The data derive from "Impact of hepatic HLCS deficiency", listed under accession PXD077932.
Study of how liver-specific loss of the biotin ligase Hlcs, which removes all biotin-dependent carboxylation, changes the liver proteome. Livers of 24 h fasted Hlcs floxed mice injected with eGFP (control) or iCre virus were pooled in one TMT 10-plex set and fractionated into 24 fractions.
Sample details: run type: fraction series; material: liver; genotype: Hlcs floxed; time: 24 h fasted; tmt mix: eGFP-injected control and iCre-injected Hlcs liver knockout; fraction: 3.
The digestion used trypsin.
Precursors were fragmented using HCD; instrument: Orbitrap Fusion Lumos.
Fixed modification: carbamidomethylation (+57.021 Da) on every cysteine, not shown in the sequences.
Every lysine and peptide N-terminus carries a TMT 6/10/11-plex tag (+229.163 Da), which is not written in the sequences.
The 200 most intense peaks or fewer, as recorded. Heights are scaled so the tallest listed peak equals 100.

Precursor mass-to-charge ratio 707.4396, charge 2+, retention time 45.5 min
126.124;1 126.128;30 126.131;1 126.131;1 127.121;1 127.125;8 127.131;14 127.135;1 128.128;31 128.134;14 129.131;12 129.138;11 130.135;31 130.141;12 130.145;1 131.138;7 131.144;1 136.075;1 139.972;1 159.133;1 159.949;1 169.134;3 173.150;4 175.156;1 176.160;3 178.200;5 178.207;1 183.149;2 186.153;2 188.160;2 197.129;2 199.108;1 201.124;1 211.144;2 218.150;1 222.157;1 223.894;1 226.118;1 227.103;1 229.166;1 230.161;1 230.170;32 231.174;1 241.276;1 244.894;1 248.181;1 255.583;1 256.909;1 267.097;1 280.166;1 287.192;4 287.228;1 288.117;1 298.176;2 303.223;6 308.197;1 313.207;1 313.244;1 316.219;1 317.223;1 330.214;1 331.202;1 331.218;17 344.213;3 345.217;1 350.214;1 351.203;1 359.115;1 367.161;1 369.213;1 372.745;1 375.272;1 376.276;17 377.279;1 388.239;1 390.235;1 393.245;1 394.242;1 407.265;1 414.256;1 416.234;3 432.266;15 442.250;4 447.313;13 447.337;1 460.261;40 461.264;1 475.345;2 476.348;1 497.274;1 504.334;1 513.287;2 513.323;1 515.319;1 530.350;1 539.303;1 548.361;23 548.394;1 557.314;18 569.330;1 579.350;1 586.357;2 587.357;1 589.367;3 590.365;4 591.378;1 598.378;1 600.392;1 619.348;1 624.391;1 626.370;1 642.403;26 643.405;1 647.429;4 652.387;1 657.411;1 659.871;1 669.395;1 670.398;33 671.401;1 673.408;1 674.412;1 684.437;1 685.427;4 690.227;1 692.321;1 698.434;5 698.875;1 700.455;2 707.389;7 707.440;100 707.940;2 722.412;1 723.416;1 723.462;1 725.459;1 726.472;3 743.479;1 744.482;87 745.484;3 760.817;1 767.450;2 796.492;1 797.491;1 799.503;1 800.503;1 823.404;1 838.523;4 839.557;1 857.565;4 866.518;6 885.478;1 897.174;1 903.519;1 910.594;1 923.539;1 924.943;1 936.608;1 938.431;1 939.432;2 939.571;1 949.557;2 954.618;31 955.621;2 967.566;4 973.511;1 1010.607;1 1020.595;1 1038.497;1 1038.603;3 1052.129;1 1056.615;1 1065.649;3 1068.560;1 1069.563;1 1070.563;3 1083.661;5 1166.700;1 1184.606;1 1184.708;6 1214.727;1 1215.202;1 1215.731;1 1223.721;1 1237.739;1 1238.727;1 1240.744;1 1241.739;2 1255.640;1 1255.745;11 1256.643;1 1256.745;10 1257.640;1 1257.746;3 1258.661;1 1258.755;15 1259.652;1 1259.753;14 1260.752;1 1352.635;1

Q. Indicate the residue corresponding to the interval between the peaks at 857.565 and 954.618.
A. Peak-to-peak difference 97.053; matches proline (P), residue mass 97.053.

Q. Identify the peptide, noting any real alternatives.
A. TEPIPVTAK - 99%

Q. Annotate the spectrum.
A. 126.124 reporter ion; 126.128 reporter ion; 126.131 reporter ion; 126.131 reporter ion; 127.121 reporter ion; 127.125 reporter ion; 127.131 reporter ion; 127.135 reporter ion; 128.128 reporter ion; 128.134 reporter ion; 129.131 reporter ion; 129.138 reporter ion; 130.135 reporter ion; 130.141 reporter ion; 130.145 reporter ion; 131.138 reporter ion; 131.144 reporter ion; 169.134 int(PV-CO); 183.149 int(PI-CO); 197.129 int(PV); 199.108 int(EP-CO); 201.124 int(VT); 211.144 int(PI); 227.103 int(EP); 230.170 whole tag; 231.174 whole tag M+1; 280.166 int(PVT-H2O); 298.176 int(PVT); 303.223 a1; 308.197 int(PIP); 331.218 b1; 369.213 int(PVTA); 372.745 y5(2+); 376.276 y1; 377.279 y1 M+1; 407.265 int(PIPV); 432.266 a2; 442.250 b2-H2O; 447.313 y2; 460.261 b2; 461.264 b2 M+1; 530.350 y3-H2O; 539.303 b3-H2O; 548.361 y3; 557.314 b3; 579.350 int(PIPVTA); 642.403 a4; 643.405 a4 M+1; 647.429 y4; 652.387 b4-H2O; 670.398 b4; 671.401 b4 M+1; 698.434 precursor-H2O(2+); 707.440 precursor(2+); 707.940 precursor(2+) M+1; 726.472 y5-H2O; 744.482 y5; 745.484 y5 M+1; 767.450 b5; 838.523 a6; 839.557 y6-H2O; 857.565 y6; 866.518 b6; 936.608 y7-H2O; 939.571 a7; 949.557 b7-H2O; 954.618 y7; 955.621 y7 M+1; 967.566 b7; 1010.607 a8; 1020.595 b8-H2O; 1038.603 b8; 1065.649 y8-H2O; 1083.661 y8

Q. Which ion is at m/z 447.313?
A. The ion at m/z 447.313 is y2, corresponding to the last 2 residues (AK), charge 1+.

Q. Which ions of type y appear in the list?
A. y1, y2, y3, y4, y5, y6, y7 and y8.